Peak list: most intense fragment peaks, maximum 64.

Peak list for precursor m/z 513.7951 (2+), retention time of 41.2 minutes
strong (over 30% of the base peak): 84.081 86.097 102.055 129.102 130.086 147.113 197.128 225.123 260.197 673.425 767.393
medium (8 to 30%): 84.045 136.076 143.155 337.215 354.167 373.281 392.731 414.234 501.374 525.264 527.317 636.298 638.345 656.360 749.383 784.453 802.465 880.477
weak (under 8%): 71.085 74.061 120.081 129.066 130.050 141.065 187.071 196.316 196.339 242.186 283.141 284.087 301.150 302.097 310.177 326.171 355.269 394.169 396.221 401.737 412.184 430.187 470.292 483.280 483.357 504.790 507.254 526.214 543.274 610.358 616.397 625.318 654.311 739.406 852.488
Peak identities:
147.113	y1 +K
260.197	y2 +L
373.281	y3 +L
501.374	y4 +K
616.397	y5 +D
673.425	y6 +G
337.215	y6^2
802.465	y7 +E
401.737	y7^2
225.123	b2 +(pyro)-QL
354.167	b3 +E
526.214	b5 +GD
654.311	b6 +K
767.393	b7 +L
880.477	b8 +L
129.102	y1-18
130.086	y1-17
242.186	y2-18
355.269	y3-18
784.453	y7-18
392.731	y7-18^2
636.298	b6-18
749.383	b7-18
84.045	a1
197.128	a2
326.171	a3
504.790	parent-18^2
187.071	EG internal
284.087	EGD-18 internal
301.150	GDK internal
302.097	EGD internal
414.234	GDKL internal
84.081	immonium K-17
86.097	immonium L/I
102.055	immonium E
Interpretation: (pyro)-QLEGDKLLK 99%
Chemical formula: C46H79N11O15; Error: -0.1 ppm; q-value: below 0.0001; Protein match: VWFA domain-containing protein (SMACR_07235, A0A8S8ZRC7); Protein positions: 305-313; Taxon: Sordaria macrospora; Observed mass: 1025.576 Da

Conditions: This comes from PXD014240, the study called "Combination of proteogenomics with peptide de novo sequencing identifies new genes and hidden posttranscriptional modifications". Sample origin: Sordaria macrospora. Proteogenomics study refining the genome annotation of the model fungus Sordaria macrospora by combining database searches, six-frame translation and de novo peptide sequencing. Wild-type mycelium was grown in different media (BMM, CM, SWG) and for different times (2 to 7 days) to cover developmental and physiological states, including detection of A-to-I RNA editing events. The protease here was trypsin.